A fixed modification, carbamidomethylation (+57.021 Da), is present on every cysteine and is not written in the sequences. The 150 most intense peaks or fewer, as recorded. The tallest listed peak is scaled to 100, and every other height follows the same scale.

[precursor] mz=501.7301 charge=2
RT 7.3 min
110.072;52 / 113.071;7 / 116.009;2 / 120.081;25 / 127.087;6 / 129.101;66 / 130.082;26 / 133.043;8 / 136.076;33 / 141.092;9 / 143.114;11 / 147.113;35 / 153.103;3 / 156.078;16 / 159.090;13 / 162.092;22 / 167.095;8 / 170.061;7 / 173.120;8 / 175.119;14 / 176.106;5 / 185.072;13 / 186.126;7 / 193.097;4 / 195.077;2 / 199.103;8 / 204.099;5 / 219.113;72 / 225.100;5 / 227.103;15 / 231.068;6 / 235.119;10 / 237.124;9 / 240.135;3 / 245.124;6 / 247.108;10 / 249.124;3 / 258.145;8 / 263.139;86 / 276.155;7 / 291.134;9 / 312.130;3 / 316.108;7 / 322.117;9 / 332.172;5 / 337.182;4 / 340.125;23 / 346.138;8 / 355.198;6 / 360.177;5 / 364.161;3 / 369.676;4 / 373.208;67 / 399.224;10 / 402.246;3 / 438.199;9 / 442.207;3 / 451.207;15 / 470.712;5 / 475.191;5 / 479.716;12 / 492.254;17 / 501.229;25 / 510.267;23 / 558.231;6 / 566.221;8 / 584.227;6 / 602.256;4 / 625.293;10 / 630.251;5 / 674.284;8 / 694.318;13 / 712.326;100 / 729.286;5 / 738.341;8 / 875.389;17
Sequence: (+26.02)-TYSDHPEK
Posterior probability: 90%
Other candidates: none
Monoisotopic mass: 1001.4454 Da | Matched intensity: 56% | Bonds covered: 7 of 7 | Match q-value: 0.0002 | Source protein: Ceruloplasmin (CP, P00450) | Residues: 937-944 | Species: Homo sapiens | Residues whose order the peaks leave open: none
Ion assignments: 147.113 y1+, 276.155 y2+, 373.208 y3+, 510.267 y4+, 625.293 y5+, 712.326 y6+, 875.389 y7+, 438.199 y7++, 291.134 b2+, 630.251 b5+, 129.101 y1-H2O+, 258.145 y2-H2O+, 355.198 y3-H2O+, 492.254 y4-H2O+, 694.318 y6-H2O+, 263.139 a2+, 602.256 a5+, 227.103 int PE, 235.119 int HP, 322.117 int SDH-H2O, 340.125 int SDH, 364.161 int HPE, 110.072 imm(H), 136.076 imm(Y)

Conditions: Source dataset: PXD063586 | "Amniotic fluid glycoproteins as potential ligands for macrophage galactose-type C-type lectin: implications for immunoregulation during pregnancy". The sample material stems from Homo sapiens. Experimental condition: material: amniotic fluid. The digesting enzyme was trypsin. Mass spectrometer: Orbitrap Exploris 480.